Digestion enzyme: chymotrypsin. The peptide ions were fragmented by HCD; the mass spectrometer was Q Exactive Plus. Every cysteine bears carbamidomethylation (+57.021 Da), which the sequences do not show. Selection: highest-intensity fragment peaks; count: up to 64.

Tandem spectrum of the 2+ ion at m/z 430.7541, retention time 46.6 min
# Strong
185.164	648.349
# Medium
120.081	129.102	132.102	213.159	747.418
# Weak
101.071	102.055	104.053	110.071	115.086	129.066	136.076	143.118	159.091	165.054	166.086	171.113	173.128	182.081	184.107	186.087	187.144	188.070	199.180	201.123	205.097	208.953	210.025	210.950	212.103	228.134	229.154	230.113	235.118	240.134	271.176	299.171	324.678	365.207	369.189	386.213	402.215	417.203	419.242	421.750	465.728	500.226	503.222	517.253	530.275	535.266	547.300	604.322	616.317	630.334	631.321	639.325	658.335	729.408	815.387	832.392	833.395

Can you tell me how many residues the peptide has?
Number of residues: 7.

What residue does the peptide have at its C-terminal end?
The residue is leucine or isoleucine (L/I).

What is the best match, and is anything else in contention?
LVTQRML, probability 99%

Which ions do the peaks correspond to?
imm Q 101.071
imm M 104.053
y1 132.102
int(VT-CO) 173.128
a2 185.164
int(VT) 201.123
int(TQ-H2O) 212.103
b2 213.159
int(TQ) 230.113
y5²⁺ 324.678
b6²⁺ 365.207
int(TQR) 386.213
y3-NH3 402.215
y3 419.242
precursor-H2O²⁺ 421.750
int(TQRM) 517.253
y4-NH3 530.275
y4 547.300
y5-H2O 630.334
y5-NH3 631.321
y5 648.349
b6 729.408
y6 747.418